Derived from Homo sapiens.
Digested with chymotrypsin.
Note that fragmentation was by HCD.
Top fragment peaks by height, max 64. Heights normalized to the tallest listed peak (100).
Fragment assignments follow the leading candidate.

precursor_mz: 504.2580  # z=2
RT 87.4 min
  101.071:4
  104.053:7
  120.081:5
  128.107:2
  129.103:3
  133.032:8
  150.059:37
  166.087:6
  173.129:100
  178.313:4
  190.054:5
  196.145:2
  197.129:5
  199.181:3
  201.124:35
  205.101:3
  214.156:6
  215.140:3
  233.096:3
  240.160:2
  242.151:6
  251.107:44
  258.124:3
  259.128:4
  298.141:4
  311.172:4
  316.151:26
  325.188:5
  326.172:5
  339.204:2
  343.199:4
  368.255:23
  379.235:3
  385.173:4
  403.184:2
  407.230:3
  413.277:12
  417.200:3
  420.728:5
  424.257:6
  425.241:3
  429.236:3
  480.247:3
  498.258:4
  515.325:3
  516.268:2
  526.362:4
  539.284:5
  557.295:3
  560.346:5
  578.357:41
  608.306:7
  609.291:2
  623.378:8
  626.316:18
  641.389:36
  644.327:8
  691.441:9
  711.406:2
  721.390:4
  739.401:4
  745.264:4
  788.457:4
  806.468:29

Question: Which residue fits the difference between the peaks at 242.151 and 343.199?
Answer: A residue mass of 101.048, that of threonine (T), matches the observed gap of 101.048.

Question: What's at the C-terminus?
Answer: That is methionine (M).

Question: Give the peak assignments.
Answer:
ion	m/z
a1	101.07
Imm-M	104.05
y1	150.06
a2	214.16
y2-H2O	233.10
b2	242.15
y2	251.11
int. TVD-H2O	298.14
int. TVD	316.15
b3-H2O	325.19
b3-NH3	326.17
b3	343.20
int. TVDS	403.18
int. DSIT	417.20
b4-H2O	424.26
b4-NH3	425.24
int. ITVD	429.24
b5-H2O	539.28
b5	557.30
b6-H2O	626.32
b6	644.33
b7-H2O	739.40

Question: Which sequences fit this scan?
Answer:
1. QITVDSITM (near certain, 99%)

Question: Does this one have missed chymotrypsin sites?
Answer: None present.

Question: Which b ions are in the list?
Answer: b2, b3, b5 and b6.